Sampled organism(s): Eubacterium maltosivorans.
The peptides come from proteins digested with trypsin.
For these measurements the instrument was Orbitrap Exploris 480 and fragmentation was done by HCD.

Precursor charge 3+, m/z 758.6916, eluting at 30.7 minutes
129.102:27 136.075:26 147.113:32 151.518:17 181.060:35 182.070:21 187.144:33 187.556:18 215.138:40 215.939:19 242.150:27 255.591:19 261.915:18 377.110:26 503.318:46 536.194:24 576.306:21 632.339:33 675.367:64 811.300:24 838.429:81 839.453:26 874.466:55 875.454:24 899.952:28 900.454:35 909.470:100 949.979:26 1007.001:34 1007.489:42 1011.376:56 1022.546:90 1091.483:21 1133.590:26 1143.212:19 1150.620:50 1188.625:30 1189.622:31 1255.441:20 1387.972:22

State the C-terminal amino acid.
It is lysine (K).

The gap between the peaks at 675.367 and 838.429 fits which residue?
Gap: 163.062 | Match: tyrosine (Y) | Residue mass: 163.063

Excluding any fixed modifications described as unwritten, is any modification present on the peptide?
Yes, record oxidation on M2.

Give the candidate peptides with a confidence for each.
NM[Oxidation]DVDGYEAIQLAYGDVKEK
Conf.: confident, 99%
Other contenders: none

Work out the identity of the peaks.
147.113: y1 +K
503.318: y4 +VKE
675.367: y6 +GD
838.429: y7 +Y
909.470: y8 +A
1022.546: y9 +L
1150.620: y10 +Q
632.339: y11 2+ +I
899.952: y16 2+
1007.001: y18 2+ +DV
377.110: b3 +NM[Oxidation]D
811.300: b7
1011.376: b9 +EA
129.102: y1-H2O
1133.590: y10-NH3
242.150: int IQ
136.075: imm Y
900.454: y16 2+ isotope

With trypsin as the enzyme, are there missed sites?
Yes: after K18 (1 in all).

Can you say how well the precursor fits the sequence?
The m/z calculates to 758.6913, so the error is +0.3 ppm.